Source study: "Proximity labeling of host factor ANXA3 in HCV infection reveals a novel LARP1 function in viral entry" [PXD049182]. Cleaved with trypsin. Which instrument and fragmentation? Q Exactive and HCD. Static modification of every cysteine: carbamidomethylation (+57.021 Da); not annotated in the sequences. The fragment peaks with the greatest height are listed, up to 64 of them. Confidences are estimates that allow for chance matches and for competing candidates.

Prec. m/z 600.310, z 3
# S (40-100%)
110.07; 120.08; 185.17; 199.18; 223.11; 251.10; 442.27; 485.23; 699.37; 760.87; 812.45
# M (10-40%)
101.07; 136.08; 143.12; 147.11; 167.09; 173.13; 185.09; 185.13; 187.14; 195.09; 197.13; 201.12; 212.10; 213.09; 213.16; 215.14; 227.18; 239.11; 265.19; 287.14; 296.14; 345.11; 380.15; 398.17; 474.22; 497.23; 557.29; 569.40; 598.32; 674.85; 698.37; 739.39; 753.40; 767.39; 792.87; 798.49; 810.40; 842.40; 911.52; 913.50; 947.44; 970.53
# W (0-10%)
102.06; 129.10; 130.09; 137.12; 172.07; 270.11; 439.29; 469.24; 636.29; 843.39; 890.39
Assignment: no peptide assigned
Measured neutral mass: 1797.908 Da